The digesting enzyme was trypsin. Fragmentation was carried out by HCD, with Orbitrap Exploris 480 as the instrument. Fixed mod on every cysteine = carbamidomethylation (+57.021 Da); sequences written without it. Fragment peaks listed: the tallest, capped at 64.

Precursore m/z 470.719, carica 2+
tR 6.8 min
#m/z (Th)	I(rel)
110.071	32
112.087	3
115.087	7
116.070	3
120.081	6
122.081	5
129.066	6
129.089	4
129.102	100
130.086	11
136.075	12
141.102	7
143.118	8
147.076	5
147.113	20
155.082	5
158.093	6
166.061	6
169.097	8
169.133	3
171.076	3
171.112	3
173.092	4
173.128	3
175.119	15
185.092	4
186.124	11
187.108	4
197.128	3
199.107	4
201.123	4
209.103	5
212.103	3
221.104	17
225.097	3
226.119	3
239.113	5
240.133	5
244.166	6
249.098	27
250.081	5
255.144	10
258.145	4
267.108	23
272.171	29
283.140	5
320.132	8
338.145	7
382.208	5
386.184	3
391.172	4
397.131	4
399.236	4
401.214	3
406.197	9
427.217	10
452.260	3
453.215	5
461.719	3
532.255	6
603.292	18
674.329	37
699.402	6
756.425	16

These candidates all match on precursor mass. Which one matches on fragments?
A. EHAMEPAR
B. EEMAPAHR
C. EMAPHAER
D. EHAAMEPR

Answer: D (EHAAMEPR).

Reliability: very high
Interpreted peaks: H immonium 110.071, R-NH3 immonium 112.087, y1-NH3 158.093, y1 175.119, a2 239.113, b2-H2O 249.098, y2-NH3 255.144, b2 267.108, y2 272.171, b3-H2O 320.132, b3 338.145, b4-H2O 391.172, y3 401.214, y7^2+ 406.197, y4 532.255, y5 603.292, y6 674.329